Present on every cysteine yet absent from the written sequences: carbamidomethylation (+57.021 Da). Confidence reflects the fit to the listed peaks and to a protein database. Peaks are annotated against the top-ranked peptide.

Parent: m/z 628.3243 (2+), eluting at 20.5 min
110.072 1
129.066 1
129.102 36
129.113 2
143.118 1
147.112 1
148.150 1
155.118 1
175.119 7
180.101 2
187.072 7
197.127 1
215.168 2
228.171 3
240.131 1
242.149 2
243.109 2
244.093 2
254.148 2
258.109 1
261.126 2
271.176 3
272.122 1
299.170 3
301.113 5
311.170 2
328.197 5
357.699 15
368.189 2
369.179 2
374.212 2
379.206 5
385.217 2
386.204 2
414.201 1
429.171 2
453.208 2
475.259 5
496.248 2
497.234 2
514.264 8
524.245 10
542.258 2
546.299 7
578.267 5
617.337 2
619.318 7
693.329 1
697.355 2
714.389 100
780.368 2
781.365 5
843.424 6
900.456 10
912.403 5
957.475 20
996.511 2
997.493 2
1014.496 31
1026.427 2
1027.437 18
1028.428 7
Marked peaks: 129.066 is b2, 129.113 is R immonium, 175.119 is y1, 187.072 is int. GE, 242.149 is b3, 244.093 is int. GGE, 271.176 is a4, 299.170 is b4, 301.113 is int. GGGE, 357.699 is y8++, 369.179 is int. EPAA, 374.212 is y4, 475.259 is y5, 514.264 is a7, 524.245 is b7-H2O, 542.258 is b7, 546.299 is y6, 617.337 is y7, 619.318 is parent-H2O++, 697.355 is y8-NH3, 714.389 is y8, 843.424 is y9, 900.456 is y10, 957.475 is y11, 1014.496 is y12
Peptide: AGLGGGEPAATGAAR (confidence 99%)
Cleavages seen: 11 of 14
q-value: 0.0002
Species: Frankia alni
Residues the ladder does not order: A1-G2, G12-A14

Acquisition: Sample species: Frankia alni. Recorded for this sample: strain: ACN14a. Digestion was done with trypsin. What were the spectra measured on? Q Exactive HF.